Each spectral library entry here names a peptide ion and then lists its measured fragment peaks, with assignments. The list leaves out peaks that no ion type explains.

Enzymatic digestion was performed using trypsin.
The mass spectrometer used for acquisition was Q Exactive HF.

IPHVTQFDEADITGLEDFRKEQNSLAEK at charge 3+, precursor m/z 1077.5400
235.118 416 PH internal
237.135 747 HV internal
276.150 96 y2
330.191 108 b3-H2O
334.187 102 PHV internal
347.193 125 y3
348.203 422 b3
419.275 159 a4
447.271 249 b4
460.272 72 y4
547.305 86 y5
548.323 101 b5
563.288 78 PHVTQ internal
675.367 429 y11++
823.445 97 b7
932.970 89 y16++
938.474 69 b8
989.515 273 y17++
1007.494 929 y26+++
1039.841 511 y27+++
1046.535 111 y9
1071.549 125 p-H2O+++
1071.869 174 p-NH3+++
1138.539 118 b10
1147.066 93 y20++
1204.587 221 y21++
1253.573 116 b11
1278.125 130 y22++
1333.639 111 b23-H2O++
1342.133 100 y23++
1349.710 100 y11
1383.640 89 y24-H2O++
1384.167 101 y24-NH3++
1392.662 999 y24++
1442.197 300 y25++
1447.720 109 y12-NH3
1510.727 201 y26++
Certainty: high

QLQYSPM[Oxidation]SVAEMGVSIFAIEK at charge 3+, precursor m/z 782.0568
183.113 117 SI-H2O internal
201.087 204 AE internal
201.123 103 SI internal
214.155 141 a2
242.149 229 b2
245.097 111 PM[Oxidation] internal
258.144 216 y2-H2O
276.155 149 y2
314.117 134 SPM[Oxidation]-H2O internal
332.127 122 SPM[Oxidation] internal
352.198 99 b3-H2O
353.181 436 b3-NH3
370.210 166 b3
389.240 192 y3
419.227 141 SIFA internal
460.277 297 y4
502.229 90 PM[Oxidation]SVA internal
533.273 101 b4
602.287 245 b5-H2O
603.283 224 b5-NH3
607.344 425 y5
620.305 411 b5
720.429 208 y6
800.389 90 b7-CH4SO
807.462 774 y7
906.528 169 y8
933.411 235 b8-H2O
951.424 103 b8
963.548 999 y9
1094.591 342 y10
1223.626 166 y11
1294.667 290 y12
Certainty: high

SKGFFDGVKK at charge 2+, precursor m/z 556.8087
84.081 256 imm. K-NH3
120.081 34 imm. F
129.102 999 y1-H2O
130.086 86 y1-NH3
147.113 156 y1
198.123 36 b2-H2O
199.107 36 b2-NH3
216.134 169 b2
273.155 29 b3
275.207 76 y2
431.295 109 y4
513.290 59 y9++
546.323 30 y5
682.317 35 b6
693.390 97 y6
838.400 30 b8
840.453 40 y7
879.465 28 y8-H2O
897.486 313 y8
Certainty: high